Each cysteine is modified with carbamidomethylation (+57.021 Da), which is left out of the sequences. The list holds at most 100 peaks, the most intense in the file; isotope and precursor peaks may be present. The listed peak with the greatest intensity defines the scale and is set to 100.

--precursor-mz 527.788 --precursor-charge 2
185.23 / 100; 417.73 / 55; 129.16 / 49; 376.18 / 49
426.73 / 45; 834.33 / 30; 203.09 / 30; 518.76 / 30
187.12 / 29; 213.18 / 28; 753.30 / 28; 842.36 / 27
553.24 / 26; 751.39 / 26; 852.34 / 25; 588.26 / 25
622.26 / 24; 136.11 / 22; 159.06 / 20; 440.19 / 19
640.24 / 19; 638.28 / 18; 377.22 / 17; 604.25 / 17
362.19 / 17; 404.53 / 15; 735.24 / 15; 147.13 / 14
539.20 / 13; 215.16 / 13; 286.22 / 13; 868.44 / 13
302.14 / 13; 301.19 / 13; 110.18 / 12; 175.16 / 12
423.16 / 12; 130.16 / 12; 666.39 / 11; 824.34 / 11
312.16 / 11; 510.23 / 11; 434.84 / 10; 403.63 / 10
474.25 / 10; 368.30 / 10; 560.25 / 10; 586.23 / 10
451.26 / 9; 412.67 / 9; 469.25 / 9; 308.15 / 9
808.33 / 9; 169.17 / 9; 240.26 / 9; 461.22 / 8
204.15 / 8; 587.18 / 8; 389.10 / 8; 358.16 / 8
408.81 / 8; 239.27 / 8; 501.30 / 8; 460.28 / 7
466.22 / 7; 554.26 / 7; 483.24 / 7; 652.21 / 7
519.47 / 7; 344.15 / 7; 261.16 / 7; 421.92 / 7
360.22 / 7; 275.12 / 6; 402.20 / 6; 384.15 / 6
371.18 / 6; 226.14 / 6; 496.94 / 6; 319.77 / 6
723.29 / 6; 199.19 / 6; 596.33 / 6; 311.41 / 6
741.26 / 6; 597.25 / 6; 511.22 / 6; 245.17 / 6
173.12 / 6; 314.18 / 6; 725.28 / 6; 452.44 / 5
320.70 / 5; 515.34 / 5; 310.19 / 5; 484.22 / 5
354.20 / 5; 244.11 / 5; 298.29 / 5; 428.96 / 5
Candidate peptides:
1. VITHHYTLA, probability 99%
Molecular formula: C49H75N13O13
Share of listed intensity explained: 37%
Source protein: Uncharacterized protein (SPN3US_0106, G5DEJ9)
Location: 259-267
Neutral mass: 1053.561 Da
Order not shown by the fragments: V1-I2, L8-A9
Interpreted peaks: 136.11: imm. Y, 185.23: a(2), 203.09: y(2), 213.18: b(2), 286.22: a(3) or y(3)-H2O, 314.18: b(3), 371.18: y(6)(2+), 376.18: b(6)(2+), 426.73: b(7)(2+), 451.26: b(4), 518.76: p-H2O(2+), 586.23: y(5)-H2O, 588.26: b(5), 604.25: y(5), 741.26: y(6), 751.39: b(6), 824.34: y(7)-H2O or a(7), 834.33: b(7)-H2O, 842.36: y(7), 852.34: b(7)

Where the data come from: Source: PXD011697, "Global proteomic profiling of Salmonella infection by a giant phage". Sample from Salmonella phage SPN3US. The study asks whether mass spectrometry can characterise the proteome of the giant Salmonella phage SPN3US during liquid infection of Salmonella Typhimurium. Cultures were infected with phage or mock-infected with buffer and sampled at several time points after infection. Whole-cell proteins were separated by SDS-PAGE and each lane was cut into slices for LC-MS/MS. The proteins had been digested by trypsin. MS used: Orbitrap Fusion Lumos. Fragment tolerance: 0.5 m/z.